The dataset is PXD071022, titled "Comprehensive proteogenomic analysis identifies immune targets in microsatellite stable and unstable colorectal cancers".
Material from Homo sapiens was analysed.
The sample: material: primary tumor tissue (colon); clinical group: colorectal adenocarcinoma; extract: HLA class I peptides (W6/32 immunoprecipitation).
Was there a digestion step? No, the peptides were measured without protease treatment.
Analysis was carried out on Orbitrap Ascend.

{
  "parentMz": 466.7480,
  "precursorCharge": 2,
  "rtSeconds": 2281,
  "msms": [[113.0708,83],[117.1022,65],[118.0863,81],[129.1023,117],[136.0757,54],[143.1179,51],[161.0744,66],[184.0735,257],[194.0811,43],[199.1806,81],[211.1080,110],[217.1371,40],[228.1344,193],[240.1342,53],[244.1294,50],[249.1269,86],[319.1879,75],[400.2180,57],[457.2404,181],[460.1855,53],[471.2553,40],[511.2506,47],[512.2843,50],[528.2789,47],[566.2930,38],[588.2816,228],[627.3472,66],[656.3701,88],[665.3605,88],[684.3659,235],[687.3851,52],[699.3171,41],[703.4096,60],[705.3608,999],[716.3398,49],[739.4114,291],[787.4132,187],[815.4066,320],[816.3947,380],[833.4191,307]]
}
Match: VQKDGVGMV, secure
PTMs: none
Mass error: +1.9 ppm
Explained intensity: 61%
Bonds covered: 7 of 8
Protein match: Serine/arginine-rich splicing factor 9 (SRSF9, Q13242)
Protein positions: 142-150
Protein's organism: Homo sapiens
Precursor neutral mass: 931.481 Da
Order taken from the database: K3-D4
Interpreted peaks: y7 705.3608, y8-17 816.3947, b8 815.4066, y8 833.4191, b7 684.3659, b2 228.1344, a8 787.4132, b2-17 211.1080, a7 656.3701, y2 249.1269, y1 118.0863, b6 627.3472, KDGV internal 400.2180, KD internal 244.1294, b5-17 511.2506, b5 528.2789, b4 471.2553